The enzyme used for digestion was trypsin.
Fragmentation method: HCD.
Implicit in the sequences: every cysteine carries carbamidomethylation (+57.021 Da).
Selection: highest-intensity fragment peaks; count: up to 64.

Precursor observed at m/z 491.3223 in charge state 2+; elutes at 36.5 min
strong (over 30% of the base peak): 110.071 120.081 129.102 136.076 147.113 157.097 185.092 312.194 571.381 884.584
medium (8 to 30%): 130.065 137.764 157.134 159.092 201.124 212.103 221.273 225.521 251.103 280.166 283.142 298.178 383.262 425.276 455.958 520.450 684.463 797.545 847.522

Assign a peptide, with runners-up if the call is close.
{"PSLLPTILK": "99%"}

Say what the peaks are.
129.10 y1-H2O; 147.11 y1; 157.10 a2; 185.09 b2; 201.12 int. SL; 280.17 b3-H2O; 298.18 b3; 312.19 int. LPT; 425.28 int. LLPT; 571.38 y5; 684.46 y6; 797.55 y7; 884.58 y8

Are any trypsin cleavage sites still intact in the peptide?
No.

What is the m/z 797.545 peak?
Assignment for m/z 797.545: y7, i.e. the last 7 residues (LLPTILK), charge 1+.

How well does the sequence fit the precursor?
Since the calculated m/z is 491.3208, the error works out to +3.1 ppm.

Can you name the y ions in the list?
y1, y5, y6, y7 and y8.